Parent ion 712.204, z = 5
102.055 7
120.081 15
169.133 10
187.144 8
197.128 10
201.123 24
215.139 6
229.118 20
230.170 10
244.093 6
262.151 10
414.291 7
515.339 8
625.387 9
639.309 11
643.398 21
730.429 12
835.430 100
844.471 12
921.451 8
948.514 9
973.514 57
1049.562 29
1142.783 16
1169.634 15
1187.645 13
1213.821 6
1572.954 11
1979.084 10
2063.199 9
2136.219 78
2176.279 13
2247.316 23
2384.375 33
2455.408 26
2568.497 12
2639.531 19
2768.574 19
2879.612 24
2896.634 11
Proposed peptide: VEFATLQEALAHALTEK[TMT6plex]EGK[TMT6plex]DQELAK[TMT6plex]
Posterior probability: 70%
Lower-ranked matches: something else 30%
What each peak is:
- 102.055: Imm-E
- 120.081: Imm-F
- 201.123: a2
- 229.118: b2
- 230.170: intact tag
- 2063.199: y12
- 2176.279: y13
- 2247.316: y14
- 2384.375: y15
- 2455.408: y16
- 2568.497: y17
- 2639.531: y18
- 2768.574: y19
- 2879.612: y20-17
- 2896.634: y20

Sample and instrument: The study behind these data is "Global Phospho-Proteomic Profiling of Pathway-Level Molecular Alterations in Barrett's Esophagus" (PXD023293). Sample species: Homo sapiens. Experimental condition: material: esophageal biopsy; multiplexed: Barrett's esophagus, paired adjacent normal and non-Barrett's control biopsies. Protease for the digest: trypsin. Analysis was carried out on Q Exactive HF-X. Fragments with a clear isotope pattern were recalculated as singly charged ions.